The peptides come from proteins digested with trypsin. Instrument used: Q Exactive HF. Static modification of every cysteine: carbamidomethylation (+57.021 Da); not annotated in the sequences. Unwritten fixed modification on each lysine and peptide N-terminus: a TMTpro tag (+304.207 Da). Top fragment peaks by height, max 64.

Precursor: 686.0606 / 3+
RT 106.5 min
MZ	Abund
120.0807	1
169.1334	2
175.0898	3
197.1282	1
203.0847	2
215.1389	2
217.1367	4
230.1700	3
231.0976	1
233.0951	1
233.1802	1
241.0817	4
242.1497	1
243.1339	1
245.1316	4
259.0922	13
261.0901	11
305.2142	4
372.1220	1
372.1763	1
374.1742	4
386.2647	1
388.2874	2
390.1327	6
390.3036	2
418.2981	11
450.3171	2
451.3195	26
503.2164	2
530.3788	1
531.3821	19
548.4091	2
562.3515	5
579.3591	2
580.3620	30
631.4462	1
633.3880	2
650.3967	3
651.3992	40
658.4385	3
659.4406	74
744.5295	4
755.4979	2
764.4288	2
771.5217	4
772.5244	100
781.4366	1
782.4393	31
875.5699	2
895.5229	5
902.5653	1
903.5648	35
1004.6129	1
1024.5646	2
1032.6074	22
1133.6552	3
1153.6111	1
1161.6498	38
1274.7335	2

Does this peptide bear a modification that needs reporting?
No, nothing to report.

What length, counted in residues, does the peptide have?
12 residues.

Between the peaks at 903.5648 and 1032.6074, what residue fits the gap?
gap=129.0426; residue=glutamate (E); residue mass=129.0426

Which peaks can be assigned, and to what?
451.3195 (y1), 580.3620 (y2), 651.3992 (y3), 782.4393 (y4), 895.5229 (y5), 1024.5646 (y6), 1153.6111 (y7), 418.2981 (b1), 531.3821 (b2), 659.4406 (b3), 772.5244 (b4), 903.5648 (b5), 1032.6074 (b6), 1161.6498 (b7), 1274.7335 (b8), 562.3515 (y2-H2O), 633.3880 (y3-H2O), 764.4288 (y4-H2O), 755.4979 (b4-NH3), 390.3036 (a1), 631.4462 (a3), 744.5295 (a4), 875.5699 (a5), 1004.6129 (a6), 1133.6552 (a7), 175.0898 (int MA-CO), 203.0847 (int MA), 215.1389 (int EI-CO), 217.1367 (int LM-CO), 231.0976 (int EE-CO), 233.0951 (int ME-CO), 241.0817 (int EE-H2O), 242.1497 (int IQ), 243.1339 (int EI), 245.1316 (int LM), 259.0922 (int EE), 261.0901 (int ME), 372.1220 (int MEE-H2O), 372.1763 (int EEI), 374.1742 (int LME), 390.1327 (int MEE), 503.2164 (int LMEE), 305.2142 (tag ion)

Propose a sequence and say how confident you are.
1) LIQLMEEIMAEK, confident, 99%

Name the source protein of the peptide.
RNA helicase (Ddx17, A6HSS3), residues 327 to 338.

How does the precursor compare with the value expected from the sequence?
Computed m/z 686.0608, giving -0.3 ppm error.

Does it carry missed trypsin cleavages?
None were missed.